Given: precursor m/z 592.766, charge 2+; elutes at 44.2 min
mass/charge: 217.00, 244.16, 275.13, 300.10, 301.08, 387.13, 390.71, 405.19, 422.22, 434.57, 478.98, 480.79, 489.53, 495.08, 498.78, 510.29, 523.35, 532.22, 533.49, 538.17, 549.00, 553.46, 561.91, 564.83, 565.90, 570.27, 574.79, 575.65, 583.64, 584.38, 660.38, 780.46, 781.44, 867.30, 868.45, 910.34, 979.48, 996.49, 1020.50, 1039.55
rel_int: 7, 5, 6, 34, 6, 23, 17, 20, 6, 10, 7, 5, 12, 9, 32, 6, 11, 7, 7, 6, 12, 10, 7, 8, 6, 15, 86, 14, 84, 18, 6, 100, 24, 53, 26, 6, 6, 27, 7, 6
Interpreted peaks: 275.13 [y2 +QK] | 422.22 [y3 +F] | 523.35 [y4 +T] | 780.46 [y6 +PC(+57.02)] | 390.71 [y6²⁺] | 867.30 [y7 +S] | 434.57 [y7²⁺] | 996.49 [y8 +E] | 498.78 [y8²⁺] | 405.19 [b4] | 910.34 [b8] | 979.48 [y8-NH3] | 300.10 [b3-H2O] | 387.13 [b4-H2O] | 1020.50 [b9-H2O] | 583.64 [p-H2O²⁺] | 781.44 [y6+i] | 868.45 [y7+i]
Sequence: STESPC(+57.02)TFQK, almost certain
Elemental formula: C49H77N13O19S
Explained intensity: 65%
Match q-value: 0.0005
Source protein: Cortactin-binding protein 2 (CTTNBP2, Q8WZ74)
Species: Homo sapiens

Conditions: Taxonomy: Homo sapiens. Experimental condition: strain: CAL-51; material: cell lysate immunoprecipitate; health: breast carcinoma; treatment: control IgG; extract: SDS-PAGE gel band above 170 kDa. Cleavage enzyme: trypsin. Analysis was carried out on LTQ Orbitrap Elite. MS2 resolution: low (0.5 m/z tolerance).